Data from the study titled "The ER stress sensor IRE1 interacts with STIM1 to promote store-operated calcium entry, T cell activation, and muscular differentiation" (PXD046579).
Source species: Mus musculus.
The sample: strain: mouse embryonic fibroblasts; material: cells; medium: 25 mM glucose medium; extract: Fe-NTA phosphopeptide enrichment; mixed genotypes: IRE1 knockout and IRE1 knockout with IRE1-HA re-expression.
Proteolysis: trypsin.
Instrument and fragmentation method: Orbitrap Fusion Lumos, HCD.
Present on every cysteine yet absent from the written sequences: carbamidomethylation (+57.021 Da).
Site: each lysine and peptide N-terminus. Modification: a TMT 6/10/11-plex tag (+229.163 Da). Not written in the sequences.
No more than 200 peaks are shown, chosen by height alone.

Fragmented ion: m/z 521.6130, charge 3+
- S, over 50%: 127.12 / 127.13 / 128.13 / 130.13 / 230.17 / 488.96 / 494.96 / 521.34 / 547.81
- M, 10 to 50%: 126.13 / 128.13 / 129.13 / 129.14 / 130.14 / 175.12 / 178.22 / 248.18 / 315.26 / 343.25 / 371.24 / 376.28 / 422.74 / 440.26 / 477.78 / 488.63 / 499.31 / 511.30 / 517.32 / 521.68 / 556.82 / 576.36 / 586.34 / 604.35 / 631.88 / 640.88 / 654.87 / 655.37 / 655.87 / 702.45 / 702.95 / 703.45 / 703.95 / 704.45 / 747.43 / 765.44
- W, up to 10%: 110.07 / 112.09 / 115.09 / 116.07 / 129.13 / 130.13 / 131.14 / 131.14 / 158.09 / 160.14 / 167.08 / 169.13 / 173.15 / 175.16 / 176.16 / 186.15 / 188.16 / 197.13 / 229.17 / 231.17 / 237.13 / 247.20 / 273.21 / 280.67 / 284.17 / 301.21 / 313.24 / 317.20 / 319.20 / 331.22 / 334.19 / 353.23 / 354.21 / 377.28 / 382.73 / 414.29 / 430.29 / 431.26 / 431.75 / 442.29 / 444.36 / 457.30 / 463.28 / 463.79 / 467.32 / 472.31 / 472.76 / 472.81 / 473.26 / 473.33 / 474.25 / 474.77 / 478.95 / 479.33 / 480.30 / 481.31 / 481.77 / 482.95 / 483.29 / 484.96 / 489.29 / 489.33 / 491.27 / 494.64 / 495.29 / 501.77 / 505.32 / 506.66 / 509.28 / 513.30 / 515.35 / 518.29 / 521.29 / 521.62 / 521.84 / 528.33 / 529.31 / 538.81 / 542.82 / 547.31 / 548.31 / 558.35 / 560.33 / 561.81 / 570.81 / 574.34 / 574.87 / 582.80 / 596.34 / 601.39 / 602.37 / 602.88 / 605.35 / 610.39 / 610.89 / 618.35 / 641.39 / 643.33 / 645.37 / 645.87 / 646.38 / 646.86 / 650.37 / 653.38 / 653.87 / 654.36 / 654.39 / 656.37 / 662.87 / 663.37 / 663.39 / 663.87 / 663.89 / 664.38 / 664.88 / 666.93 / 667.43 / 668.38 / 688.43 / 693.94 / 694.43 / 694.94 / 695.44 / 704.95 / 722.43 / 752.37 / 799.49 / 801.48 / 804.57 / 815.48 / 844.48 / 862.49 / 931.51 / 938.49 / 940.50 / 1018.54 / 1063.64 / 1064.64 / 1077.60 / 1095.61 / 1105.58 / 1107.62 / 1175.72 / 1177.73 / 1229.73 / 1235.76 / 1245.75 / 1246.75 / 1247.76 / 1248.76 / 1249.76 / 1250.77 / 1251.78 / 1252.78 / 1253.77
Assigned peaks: 488.96 = parent-H3PO4+++, 230.17 = intact tag, 128.13 = reporter ion, 127.12 = reporter ion, 547.81 = b9-H3PO4++, 127.13 = reporter ion, 130.13 = reporter ion, 175.12 = y1, 128.13 = reporter ion, 129.13 = reporter ion, 604.35 = b4, 129.14 = reporter ion, 126.13 = reporter ion, 130.14 = reporter ion, 371.24 = y3, 477.78 = b7++, 517.32 = b3, 499.31 = b3-H2O, 586.34 = b4-H2O, 343.25 = b1, 440.26 = y4-H3PO4, 511.30 = y5-H3PO4, 576.36 = a4, 315.26 = a1, 596.34 = b10-H3PO4++, 645.87 = b11-H3PO4++, 561.81 = y11-H3PO4++, 489.29 = parent-H3PO4+++ isotope, 521.62 = parent+++, 430.29 = b2, 431.26 = y8-H3PO4++, 231.17 = intact tag isotope, 112.09 = imm R-NH3, 513.30 = b8++, 158.09 = y1-NH3, 548.31 = b9-H3PO4++ isotope, 131.14 = reporter ion, 518.29 = y10-H3PO4++, 354.21 = y3-NH3, 130.13 = reporter ion, 605.35 = b4 isotope, 646.38 = b11-H3PO4++ isotope, 129.13 = reporter ion, 382.73 = y7-H3PO4++, 489.33 = a3, 353.23 = y3-H2O, 131.14 = reporter ion, 474.77 = y9-H3PO4++
Peptide call: LSSSPPRAS[+79.9663]PVR
Match probability: 99%
PTMs: phosphorylation on S9 | Molecular formula: C61[13C]4H113N19[15N]O22P | Calculated mass: 1561.8180 Da | Precursor error: -0.6 ppm | Backbone bonds with an ion: 8 of 11 | From protein: Ubiquitin carboxyl-terminal hydrolase 20 (Usp20, Q8C6M1) | Location: 407-418 | Measured neutral mass: 1561.817 Da